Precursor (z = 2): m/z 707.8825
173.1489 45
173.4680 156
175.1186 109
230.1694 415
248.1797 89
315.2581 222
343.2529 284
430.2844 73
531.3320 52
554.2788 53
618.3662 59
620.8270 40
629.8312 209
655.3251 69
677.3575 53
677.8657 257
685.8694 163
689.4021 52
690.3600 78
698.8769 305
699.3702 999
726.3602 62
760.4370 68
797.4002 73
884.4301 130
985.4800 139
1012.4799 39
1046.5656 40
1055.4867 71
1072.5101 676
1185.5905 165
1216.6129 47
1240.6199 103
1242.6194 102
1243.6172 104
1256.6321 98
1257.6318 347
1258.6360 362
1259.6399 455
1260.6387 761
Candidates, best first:
1) [+229.1629]-ISTSAATGQH[+57.0215]R (0.90)
Precursor error: -1.6 ppm; Explained intensity: 52%; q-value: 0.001; Source protein: Putative woronin body protein (CTHT_0014000, G0S1L2); Protein positions: 408-418; Protein's organism: Chaetomium thermophilum; Residues the ladder does not order: G8-Q9
Fragment annotation:
y1 175.1186
tag ion 230.1694
a1 315.2581
b1 343.2529
b2 430.2844
b3 531.3320
y4 554.2788
b4 618.3662
b10(2+) 620.8270
y5 655.3251
b5 689.4021
p-H2O(2+) 698.8769
p-NH3(2+) 699.3702
y6 726.3602
b6 760.4370
y7 797.4002
y8 884.4301
y9 985.4800
b9 1046.5656
y10-NH3 1055.4867
y10 1072.5101

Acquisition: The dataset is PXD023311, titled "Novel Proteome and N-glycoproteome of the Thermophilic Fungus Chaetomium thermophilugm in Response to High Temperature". This sample is of Thermochaetoides thermophila origin. Experimental condition: strain: CGMCC 3.17990; material: mycelium; medium: CCM medium; time: 3 days growth; temperature: 30, 50 and 55 °C mixed in one TMT set; fraction: 16. Cleaved with trypsin. Setup: Q Exactive Plus, HCD.